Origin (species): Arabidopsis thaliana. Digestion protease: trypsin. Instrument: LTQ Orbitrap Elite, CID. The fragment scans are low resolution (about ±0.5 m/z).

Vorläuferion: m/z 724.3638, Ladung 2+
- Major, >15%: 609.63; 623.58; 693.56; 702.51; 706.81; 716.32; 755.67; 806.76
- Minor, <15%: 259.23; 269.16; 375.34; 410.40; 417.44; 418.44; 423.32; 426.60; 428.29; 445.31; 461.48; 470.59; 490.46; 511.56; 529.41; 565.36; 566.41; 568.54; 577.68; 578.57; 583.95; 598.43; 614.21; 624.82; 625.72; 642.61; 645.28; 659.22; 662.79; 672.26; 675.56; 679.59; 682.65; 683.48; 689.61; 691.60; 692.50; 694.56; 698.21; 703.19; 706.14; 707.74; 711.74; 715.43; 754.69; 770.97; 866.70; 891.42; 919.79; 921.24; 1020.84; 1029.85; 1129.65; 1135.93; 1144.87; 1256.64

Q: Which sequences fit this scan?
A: {"IAQDTLIQM[+15.9949]NER": "firm, 99%"}

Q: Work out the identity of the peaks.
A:
- y5, 693.56
- y6, 806.76
- y10-H2O++, 623.58
- b7, 755.67
- y9, 1135.93
- y4, 565.36
- y8, 1020.84
- b4, 428.29
- y7, 919.79
- precursor-H2O++, 715.43
- y5 13C, 694.56
- b6, 642.61
- b8-NH3, 866.70
- y3, 418.44
- y4 13C, 566.41
- b10, 1144.87
- b4-H2O, 410.40
- y9++, 568.54
- y5-H2O, 675.56
- b5-H2O, 511.56
- b5, 529.41

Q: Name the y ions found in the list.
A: y3, y4, y5, y6, y7, y8 and y9.